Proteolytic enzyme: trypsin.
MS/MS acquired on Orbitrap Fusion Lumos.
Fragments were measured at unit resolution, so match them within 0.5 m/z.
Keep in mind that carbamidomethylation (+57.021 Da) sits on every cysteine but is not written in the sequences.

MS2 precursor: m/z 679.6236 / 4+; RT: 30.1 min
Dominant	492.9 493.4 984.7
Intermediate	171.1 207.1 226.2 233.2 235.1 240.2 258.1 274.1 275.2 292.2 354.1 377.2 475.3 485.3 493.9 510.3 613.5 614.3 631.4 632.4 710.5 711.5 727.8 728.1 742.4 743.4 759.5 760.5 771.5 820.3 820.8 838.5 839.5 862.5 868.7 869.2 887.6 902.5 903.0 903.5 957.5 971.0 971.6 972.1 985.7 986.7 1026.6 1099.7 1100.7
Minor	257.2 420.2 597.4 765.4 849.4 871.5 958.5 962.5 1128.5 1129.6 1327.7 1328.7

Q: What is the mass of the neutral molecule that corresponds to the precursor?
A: The value is 2714.465 Da, the product of (m/z − 1.00728) and 4.

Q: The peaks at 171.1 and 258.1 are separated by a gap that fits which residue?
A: The spacing comes out at 87.0. That corresponds to serine (S), residue mass 87.0.

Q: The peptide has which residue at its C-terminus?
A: K (lysine).

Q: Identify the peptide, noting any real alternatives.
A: LGSFLEQHSELFEVDPKKGVSLKK
ID confidence: firm, 99%

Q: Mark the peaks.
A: {"y9^2": 492.9, "y9": 984.7, "y7": 759.5, "b2": 171.1, "y9 iso1": 985.7, "y6": 631.4, "y2": 275.2, "y7 iso1": 760.5, "b3": 258.1, "y10": 1099.7, "b3-H2O": 240.2, "a4": 377.2, "y6 iso1": 632.4, "y16^2": 902.5, "y17^2": 971.0, "y10 iso1": 1100.7, "y4": 475.3, "y8": 887.6, "y22^3": 849.4, "y12 iso1": 1328.7, "y12": 1327.7, "b10": 1128.5, "y2-H2O": 257.2}